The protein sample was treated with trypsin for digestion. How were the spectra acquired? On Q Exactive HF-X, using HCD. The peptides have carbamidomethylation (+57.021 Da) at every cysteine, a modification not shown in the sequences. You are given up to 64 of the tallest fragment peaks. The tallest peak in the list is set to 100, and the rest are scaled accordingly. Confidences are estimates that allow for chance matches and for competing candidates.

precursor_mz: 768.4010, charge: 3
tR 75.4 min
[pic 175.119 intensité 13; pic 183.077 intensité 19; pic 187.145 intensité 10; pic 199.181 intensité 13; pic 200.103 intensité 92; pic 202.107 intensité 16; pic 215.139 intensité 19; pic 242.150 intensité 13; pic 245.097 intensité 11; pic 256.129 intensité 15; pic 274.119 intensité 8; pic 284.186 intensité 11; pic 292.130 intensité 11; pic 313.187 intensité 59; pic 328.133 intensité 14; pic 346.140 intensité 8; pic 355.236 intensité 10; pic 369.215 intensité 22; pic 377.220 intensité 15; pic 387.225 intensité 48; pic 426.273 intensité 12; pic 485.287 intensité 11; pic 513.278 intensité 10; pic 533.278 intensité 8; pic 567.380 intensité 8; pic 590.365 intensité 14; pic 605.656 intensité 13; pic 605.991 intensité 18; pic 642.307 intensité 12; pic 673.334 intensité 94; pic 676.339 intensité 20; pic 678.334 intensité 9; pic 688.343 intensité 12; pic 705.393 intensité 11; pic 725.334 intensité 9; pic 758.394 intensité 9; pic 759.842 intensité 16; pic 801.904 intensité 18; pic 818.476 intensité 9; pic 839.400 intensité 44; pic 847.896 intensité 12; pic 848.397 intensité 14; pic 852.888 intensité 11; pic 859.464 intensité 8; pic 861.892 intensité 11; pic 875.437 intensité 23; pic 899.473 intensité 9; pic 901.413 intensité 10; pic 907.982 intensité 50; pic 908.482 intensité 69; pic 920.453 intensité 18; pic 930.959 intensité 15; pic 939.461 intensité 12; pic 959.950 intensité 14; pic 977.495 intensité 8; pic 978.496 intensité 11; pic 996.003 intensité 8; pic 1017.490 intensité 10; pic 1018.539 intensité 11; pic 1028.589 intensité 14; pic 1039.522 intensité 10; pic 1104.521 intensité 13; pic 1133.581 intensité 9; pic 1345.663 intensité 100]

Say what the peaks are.
y1+ at 175.119 | y5+ at 590.365 | y6+ at 705.393 | y7+ at 818.476 | y10+ at 1133.581 | y12+ at 1345.663 | y12++ at 673.334 | y14++ at 758.394 | y15++ at 801.904 | y16++ at 875.437 | y17++ at 939.461 | y18++ at 996.003 | b2+ at 200.103 | b3+ at 313.187 | b4+ at 426.273 | y17-NH3++ at 930.959 | b2-NH3+ at 183.077 | int(QL) at 242.150 | int(FSG-H2O) at 274.119 | int(FSG) at 292.130 | int(QLL) at 355.236

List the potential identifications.
AQLLQFSGIPDDEALDKVTSR (secure, 99%)

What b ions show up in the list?
b2, b3 and b4.

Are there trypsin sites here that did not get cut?
1 skipped, after K17.